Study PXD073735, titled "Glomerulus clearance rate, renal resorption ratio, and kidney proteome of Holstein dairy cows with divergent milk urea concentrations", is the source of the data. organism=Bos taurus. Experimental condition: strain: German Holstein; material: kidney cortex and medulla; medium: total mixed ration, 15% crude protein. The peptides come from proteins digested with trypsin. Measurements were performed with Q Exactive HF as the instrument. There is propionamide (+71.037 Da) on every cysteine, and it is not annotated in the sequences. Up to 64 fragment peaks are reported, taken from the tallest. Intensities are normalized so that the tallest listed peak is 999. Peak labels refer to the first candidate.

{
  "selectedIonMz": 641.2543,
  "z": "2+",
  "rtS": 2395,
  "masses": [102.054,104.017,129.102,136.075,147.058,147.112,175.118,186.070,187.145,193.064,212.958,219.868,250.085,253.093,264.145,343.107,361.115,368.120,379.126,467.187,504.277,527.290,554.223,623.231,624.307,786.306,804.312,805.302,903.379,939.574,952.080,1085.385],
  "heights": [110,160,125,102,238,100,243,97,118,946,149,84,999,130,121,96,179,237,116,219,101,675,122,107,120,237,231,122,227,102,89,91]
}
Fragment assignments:
mz,ion
193.06,y1 +C
250.09,y2 +G
379.13,y3 +E
253.09,b2 +DH
368.12,b3 +D
467.19,b4 +V
554.22,b5 +S
804.31,b7 +SY
903.38,b8 +V
361.12,y3-18
623.23,b6-18
786.31,b7-18
102.05,E immonium
136.08,Y immonium
First choice: DHDVSSYVEGC
How sure: 0.99
Theoretical neutral mass: 1280.4979 Da
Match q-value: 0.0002
Precursor neutral mass: 1280.494 Da
Residues the ladder does not order: D1-H2, S6-Y7